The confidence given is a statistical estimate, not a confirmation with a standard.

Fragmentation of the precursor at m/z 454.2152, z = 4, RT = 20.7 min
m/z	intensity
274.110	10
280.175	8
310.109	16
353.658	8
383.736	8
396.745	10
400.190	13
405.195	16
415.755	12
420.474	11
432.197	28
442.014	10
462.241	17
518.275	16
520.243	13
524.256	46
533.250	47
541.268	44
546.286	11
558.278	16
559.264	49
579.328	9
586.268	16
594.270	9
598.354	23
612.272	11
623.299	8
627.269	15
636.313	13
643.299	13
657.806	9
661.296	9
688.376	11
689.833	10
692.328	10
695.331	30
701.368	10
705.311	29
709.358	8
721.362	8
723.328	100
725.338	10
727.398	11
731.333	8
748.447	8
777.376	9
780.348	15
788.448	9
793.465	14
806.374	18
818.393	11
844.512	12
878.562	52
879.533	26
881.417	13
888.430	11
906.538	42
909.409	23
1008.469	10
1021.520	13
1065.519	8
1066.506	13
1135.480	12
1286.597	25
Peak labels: 541.268: y5; 806.374: y8 +GAH; 400.190: b4; 586.268: b5 +W; 723.328: b6 +H; 909.409: b7 +W; 1008.469: b8 +V; 533.250: b9^2 +G; 310.109: y3-NH3; 661.296: y6-NH3; 888.430: y9-NH3; 705.311: b6-H2O; 353.658: b6-NH3^2; 558.278: a5; 695.331: a6; 881.417: a7
Top hit: EGRGWHWVGAHTLGHN, fairly confident, 90%
PTMs: none
Chemical formula: C81H112N28O21
Calculated mass: 1812.8557 Da
Error: -13.2 ppm
Backbone bonds with an ion: 7 of 15
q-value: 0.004
Species: Homo sapiens
Order taken from the database: E1-G4, A10-H11, T12-N16

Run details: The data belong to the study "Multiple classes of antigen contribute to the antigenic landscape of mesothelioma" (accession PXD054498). Organism: Homo sapiens. The sample: material: pleural effusion cells; clinical group: epithelioid malignant pleural mesothelioma; extract: HLA class I peptides (W6/32 immunoprecipitation). Which protease was used? None; the peptides were measured undigested. Spectrometer: Bruker Daltonics timsTOF series.